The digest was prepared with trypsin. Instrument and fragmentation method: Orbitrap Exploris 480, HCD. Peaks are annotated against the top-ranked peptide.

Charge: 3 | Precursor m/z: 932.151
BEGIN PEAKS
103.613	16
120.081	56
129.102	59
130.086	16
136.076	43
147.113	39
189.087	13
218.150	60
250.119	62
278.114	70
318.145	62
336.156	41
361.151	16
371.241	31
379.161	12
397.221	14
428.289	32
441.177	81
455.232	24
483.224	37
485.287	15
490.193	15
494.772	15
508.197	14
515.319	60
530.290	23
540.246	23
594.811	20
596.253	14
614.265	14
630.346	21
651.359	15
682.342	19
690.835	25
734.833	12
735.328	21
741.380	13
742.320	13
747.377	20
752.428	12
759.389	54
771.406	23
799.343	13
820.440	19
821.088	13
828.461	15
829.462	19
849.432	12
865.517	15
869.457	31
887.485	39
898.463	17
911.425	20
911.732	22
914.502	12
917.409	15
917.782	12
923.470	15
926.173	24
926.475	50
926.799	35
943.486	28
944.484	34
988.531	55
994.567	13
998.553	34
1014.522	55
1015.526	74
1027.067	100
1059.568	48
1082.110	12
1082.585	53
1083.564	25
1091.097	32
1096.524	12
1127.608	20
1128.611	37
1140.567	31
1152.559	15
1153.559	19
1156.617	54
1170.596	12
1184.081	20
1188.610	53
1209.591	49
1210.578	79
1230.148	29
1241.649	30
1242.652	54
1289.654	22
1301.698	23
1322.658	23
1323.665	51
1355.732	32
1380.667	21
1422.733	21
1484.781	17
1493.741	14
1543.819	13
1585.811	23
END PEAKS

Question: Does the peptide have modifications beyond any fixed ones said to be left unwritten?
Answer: No, none.

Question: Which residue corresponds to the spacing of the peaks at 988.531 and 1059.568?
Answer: A difference of 71.037 is observed; it matches alanine (A), residue mass 71.037.

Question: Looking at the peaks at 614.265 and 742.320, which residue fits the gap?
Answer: Here the gap is 128.055, a match for glutamine (Q) with its residue mass of 128.059.

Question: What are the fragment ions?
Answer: 147.11 = y_1 +K | 218.15 = y_2 +A | 428.29 = y_4 +PI | 515.32 = y_5 +S | 630.35 = y_6 +D | 759.39 = y_7 +E | 887.49 = y_8 +K | 988.53 = y_9 +T | 494.77 = y_9^2 | 1059.57 = y_10 +A | 530.29 = y_10^2 | 1188.61 = y_11 +E | 594.81 = y_11^2 | 1301.70 = y_12 +L | 1543.82 = y_14 +EL | 998.55 = y_18^2 | 1027.07 = y_19^2 +G | 1091.10 = y_20^2 +Q | 1156.62 = y_21^2 +M | 1230.15 = y_22^2 +F | 869.46 = y_23^3 +F | 898.46 = y_24^3 +S | 189.09 = b_2 +TS | 336.16 = b_3 +F | 483.22 = b_4 +F | 614.27 = b_5 +M | 742.32 = b_6 +Q | 799.34 = b_7 +G | 1380.67 = b_12 | 690.84 = b_12^2 | 1493.74 = b_13 +L | 747.38 = b_13^2 | 1140.57 = b_20^2 | 1184.08 = b_21^2 +S | 129.10 = y_1-18 | 130.09 = y_1-17 | 741.38 = y_7-18 | 1170.60 = y_11-18 | 820.44 = y_15-17^2 | 1082.59 = y_20-17^2 | 318.15 = b_3-18 | 596.25 = b_5-18 | 455.23 = a_4 | 926.48 = p-17^3 | 397.22 = internal GPNK | 120.08 = Imm-F

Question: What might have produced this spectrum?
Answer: {"TSFFMQGPNKIELLEATKEDSPIAK": "confident"}